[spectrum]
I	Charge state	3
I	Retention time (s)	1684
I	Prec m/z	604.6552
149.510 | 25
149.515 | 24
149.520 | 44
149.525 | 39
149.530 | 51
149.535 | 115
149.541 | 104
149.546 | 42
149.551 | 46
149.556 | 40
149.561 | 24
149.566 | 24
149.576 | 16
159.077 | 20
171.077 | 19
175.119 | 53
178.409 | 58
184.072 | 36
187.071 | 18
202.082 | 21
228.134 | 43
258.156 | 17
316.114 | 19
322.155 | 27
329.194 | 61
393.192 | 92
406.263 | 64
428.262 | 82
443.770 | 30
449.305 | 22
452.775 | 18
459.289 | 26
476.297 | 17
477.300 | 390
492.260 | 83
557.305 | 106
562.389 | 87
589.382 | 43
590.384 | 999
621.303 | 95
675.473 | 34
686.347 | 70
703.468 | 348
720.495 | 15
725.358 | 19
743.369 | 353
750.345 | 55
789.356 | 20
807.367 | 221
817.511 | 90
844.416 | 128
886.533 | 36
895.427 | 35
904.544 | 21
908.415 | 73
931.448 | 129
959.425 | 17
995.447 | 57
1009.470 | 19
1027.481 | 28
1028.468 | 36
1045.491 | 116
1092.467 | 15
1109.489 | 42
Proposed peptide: (tmtpro)-TALINSTGEEVAM(ox)R
Est. probability: 0.99
Next best: none
Formula: C69[13C]7H131N19[15N]2O27S
Precursor mass error: +1.0 ppm
Intensity explained: 81%
Backbone bonds with an ion: 13 of 13
Species: Homo sapiens
Measured neutral mass: 1810.944 Da
Residues whose order the peaks leave open: none
Peak labels: 590.384 (b3), 477.300 (b2), 743.369 (y7-CH4SO), 703.468 (b4), 807.367 (y7), 931.448 (y9-CH4SO), 844.416 (y8-CH4SO), 1045.491 (y10-CH4SO), 557.305 (y5-CH4SO), 621.303 (y5), 393.192 (y3), 817.511 (b5), 562.389 (a3), 492.260 (y4), 428.262 (y4-CH4SO), 908.415 (y8), 686.347 (y6-CH4SO), 406.263 (b1), 329.194 (y3-CH4SO), 995.447 (y9), 750.345 (y6), 175.119 (y1), 228.134 (int IN), 1109.489 (y10), 886.533 (b6-H2O), 184.072 (int NS-H2O), 675.473 (a4), 322.155 (y2), 459.289 (b2-H2O), 449.305 (a2), 904.544 (b6), 202.082 (int NS), 789.356 (y7-H2O), 159.077 (int TG), 316.114 (int GEE), 187.071 (int GE), 258.156 (y2-CH4SO), 1092.467 (y10-NH3)

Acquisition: The sample under study is from Homo sapiens. The study tests whether degrading MDM2 (KTX-049, KT-253) activates p53 more potently than inhibiting it (DS-3032) in Merkel cell carcinoma. In this dataset, virus-positive MCC cell lines MKL-1 and WaGa were treated in triplicate with DMSO, KTX-049 or DS-3032 for 1 or 24 h. Their proteomes were profiled by TMT multiplexing, with each run being one fraction of a cell-line plex. The peptides come from proteins digested with trypsin. Data were collected with HCD fragmentation on Orbitrap Fusion Lumos.